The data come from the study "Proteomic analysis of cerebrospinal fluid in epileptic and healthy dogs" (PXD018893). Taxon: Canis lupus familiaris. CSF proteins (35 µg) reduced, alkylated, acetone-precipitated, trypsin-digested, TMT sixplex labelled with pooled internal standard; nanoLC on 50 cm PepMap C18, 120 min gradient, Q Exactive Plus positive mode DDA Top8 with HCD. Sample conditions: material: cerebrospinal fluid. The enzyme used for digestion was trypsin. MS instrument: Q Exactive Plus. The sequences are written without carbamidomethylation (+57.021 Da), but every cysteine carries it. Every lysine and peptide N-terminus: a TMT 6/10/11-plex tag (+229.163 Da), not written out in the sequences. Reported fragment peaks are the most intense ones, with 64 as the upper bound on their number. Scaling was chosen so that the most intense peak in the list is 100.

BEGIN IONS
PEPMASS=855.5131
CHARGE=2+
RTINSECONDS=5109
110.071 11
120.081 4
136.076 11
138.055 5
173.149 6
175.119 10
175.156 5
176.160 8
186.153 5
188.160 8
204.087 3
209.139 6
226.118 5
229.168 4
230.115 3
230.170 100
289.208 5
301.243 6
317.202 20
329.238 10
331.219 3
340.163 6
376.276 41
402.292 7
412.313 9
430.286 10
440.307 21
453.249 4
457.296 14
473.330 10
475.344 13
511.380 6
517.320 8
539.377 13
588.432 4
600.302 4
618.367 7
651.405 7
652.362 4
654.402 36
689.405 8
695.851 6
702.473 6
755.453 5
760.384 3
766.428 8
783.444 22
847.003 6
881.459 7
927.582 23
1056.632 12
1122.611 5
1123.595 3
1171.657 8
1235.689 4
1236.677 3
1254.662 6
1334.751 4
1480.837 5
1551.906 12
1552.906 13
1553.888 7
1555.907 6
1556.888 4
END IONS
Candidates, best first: {"PLVDEPQNLVK": 0.99}
Molecular formula: C72[13C]8H134N16[15N]2O22 | Theoretical neutral mass: 1709.0129 Da | Matched intensity: 54% | Cleavages seen: 8 of 10 | Precursor neutral mass: 1709.012 Da | Residues whose order the peaks leave open: P1-L2, P6-Q7
Annotated peaks: 376.276 y1+, 475.344 y2+, 588.432 y3+, 702.473 y4+, 927.582 y6+, 1056.632 y7+, 1171.657 y8+, 440.307 b2+, 539.377 b3+, 654.402 b4+, 783.444 b5+, 1122.611 b8+, 1235.689 b9+, 1334.751 b10+, 412.313 a2+, 511.380 a3+, 755.453 a5+, 847.003 p-NH3++, 340.163 internal PQN, 453.249 internal PQNL, 230.170 whole tag